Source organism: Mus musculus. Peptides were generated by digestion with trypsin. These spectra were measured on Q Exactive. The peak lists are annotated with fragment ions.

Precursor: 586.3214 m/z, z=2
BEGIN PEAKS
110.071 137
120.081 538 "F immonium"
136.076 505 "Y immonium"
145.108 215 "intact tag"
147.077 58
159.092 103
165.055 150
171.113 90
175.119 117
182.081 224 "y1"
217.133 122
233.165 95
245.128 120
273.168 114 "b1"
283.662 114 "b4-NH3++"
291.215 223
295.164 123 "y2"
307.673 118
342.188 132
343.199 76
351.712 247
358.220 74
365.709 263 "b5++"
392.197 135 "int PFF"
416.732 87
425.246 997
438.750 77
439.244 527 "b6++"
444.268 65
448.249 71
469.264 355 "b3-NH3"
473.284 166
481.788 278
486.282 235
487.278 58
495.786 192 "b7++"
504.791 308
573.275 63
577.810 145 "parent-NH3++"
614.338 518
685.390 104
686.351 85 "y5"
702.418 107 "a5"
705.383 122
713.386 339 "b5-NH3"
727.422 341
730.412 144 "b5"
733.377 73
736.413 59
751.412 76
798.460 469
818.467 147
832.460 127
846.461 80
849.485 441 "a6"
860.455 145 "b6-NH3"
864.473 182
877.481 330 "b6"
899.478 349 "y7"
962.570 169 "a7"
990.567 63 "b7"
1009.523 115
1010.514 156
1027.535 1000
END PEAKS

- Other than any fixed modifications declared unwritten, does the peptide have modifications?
  Yes, this peptide has an iTRAQ 4-plex tag on the N-terminus.

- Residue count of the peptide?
  8 residues long.

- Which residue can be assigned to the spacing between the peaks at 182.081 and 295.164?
  The distance between the peaks is 113.083, which fits the residue mass of leucine or isoleucine (L/I), 113.084.

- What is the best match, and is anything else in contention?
  1. [iTRAQ4plex]-QGRPFFLY, very likely, 95%

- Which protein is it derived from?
  Arylsulfatase A (Arsa, P50428), residues 214 to 221.